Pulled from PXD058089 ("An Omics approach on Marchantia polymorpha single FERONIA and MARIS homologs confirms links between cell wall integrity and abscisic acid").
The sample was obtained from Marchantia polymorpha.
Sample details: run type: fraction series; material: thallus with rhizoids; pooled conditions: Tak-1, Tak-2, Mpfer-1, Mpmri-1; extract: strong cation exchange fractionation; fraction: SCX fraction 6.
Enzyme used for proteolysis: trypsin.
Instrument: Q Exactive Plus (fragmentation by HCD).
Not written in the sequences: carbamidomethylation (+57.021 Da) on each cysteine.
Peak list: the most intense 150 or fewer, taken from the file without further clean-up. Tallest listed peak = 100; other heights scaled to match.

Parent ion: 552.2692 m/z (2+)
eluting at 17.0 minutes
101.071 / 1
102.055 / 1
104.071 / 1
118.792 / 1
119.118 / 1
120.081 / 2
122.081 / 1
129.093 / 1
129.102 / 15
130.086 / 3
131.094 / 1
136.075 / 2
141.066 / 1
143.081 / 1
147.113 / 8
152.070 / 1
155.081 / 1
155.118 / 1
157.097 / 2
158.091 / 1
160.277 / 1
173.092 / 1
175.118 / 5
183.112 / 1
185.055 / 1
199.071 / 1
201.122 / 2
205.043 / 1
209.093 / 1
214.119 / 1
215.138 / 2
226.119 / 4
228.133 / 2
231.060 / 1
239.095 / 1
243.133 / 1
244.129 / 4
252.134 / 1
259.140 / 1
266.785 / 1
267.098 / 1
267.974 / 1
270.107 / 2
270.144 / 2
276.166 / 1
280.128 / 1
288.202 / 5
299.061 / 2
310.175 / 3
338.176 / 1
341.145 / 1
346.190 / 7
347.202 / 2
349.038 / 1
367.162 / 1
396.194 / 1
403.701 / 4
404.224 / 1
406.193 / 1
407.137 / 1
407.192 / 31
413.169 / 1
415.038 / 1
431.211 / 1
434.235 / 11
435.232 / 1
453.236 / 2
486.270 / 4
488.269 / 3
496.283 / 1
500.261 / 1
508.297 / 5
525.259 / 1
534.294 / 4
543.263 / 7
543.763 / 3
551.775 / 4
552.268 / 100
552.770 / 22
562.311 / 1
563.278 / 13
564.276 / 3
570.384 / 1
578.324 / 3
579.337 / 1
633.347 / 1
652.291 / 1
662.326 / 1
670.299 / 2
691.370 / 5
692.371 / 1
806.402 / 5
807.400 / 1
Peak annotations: 552.268 prec 2+ | 552.770 prec 2+ isotope | 563.278 y5 | 434.235 y4 | 543.263 prec-H2O 2+ | 346.190 y6 2+ | 691.370 y6 | 806.402 y7 | 175.118 y1 | 403.701 y7 2+ | 543.763 prec-H2O 2+ isotope | 564.276 y5 isotope | 670.299 b6 | 453.236 y8 2+ | 347.202 y3 | 270.144 a3 | 807.400 y7 isotope | 652.291 b6-H2O | 276.166 y2 | 280.128 b3-H2O | 102.055 imm E | 692.371 y6 isotope | 158.091 y1-NH3 | 101.071 imm Q | 259.140 y2-NH3 | 199.071 b2 | 413.169 b4
Matches:
#1 [-17.0265]-QSVDKESATR	high, 99%
Molecular formula: C44H74N14O19
Mass error: -1.5 ppm
Bonds covered: 8 of 9
Species: Marchantia polymorpha
Measured neutral mass: 1102.524 Da
Residues whose order the peaks leave open: Q1-S2